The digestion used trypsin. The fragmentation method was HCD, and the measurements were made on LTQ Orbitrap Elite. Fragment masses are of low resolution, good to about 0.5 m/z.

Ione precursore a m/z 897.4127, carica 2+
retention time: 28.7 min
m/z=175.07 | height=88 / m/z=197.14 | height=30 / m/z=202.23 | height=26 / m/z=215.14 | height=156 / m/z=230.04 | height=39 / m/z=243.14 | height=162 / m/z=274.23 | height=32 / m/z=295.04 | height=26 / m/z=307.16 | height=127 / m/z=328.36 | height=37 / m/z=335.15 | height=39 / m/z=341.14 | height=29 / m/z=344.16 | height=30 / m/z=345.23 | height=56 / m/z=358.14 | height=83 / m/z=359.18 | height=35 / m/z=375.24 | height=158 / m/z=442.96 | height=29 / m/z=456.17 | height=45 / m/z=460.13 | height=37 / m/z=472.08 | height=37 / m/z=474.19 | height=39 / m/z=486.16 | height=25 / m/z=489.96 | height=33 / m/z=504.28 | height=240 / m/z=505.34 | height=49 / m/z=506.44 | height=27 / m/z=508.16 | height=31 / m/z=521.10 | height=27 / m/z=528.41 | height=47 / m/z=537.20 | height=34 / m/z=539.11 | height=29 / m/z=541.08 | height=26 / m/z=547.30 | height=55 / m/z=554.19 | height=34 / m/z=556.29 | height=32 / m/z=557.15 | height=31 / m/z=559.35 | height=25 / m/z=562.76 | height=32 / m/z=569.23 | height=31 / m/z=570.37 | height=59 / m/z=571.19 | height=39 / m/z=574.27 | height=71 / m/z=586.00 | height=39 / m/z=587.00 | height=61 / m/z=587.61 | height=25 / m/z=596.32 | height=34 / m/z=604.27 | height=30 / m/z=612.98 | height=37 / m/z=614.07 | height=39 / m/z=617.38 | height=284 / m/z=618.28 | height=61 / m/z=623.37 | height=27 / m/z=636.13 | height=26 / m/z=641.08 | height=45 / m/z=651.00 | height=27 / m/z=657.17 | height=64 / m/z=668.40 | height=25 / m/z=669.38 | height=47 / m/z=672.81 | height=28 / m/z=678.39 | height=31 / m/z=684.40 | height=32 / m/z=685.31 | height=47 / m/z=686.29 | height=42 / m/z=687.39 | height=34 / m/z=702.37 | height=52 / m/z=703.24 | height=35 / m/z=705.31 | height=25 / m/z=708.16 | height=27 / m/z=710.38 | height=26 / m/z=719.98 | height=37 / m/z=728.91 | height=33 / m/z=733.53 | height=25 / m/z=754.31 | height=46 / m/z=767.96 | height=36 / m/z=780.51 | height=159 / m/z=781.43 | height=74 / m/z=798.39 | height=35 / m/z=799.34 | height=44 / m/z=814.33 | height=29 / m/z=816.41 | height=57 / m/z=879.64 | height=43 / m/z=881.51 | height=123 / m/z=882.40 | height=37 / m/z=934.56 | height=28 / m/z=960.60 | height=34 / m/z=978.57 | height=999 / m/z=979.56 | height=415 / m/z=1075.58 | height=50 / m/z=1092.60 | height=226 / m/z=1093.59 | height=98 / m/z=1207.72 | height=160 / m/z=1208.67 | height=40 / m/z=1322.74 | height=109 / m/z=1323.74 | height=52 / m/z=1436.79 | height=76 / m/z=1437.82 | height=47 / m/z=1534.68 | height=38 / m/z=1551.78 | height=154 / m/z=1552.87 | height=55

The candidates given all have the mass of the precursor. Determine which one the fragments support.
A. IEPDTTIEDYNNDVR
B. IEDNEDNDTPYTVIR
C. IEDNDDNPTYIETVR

It's C: IEDNDDNPTYIETVR.

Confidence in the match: 99%
Annotation: y1 = 175.07, a2 = 215.14, b2 = 243.14, y2 = 274.23, b3 = 358.14, y3 = 375.24, y4 = 504.28, y4 iso1 = 505.34, a5 = 559.35, b5-H2O = 569.23, b5-NH3 = 570.37, y5 = 617.38, y5 iso1 = 618.28, b6-H2O = 684.40, b6-NH3 = 685.31, b6 = 702.37, y6 = 780.51, y6 iso1 = 781.43, b7-H2O = 798.39, b7-NH3 = 799.34, b7 = 816.41, y7 = 881.51, y7 iso1 = 882.40, y8-H2O = 960.60, y8 = 978.57, y8 iso1 = 979.56, y9-NH3 = 1075.58, y9 = 1092.60, y9 iso1 = 1093.59, y10 = 1207.72, y10 iso1 = 1208.67, y11 = 1322.74, y11 iso1 = 1323.74, y12 = 1436.79, y12 iso1 = 1437.82, y13-NH3 = 1534.68, y13 = 1551.78, y13 iso1 = 1552.87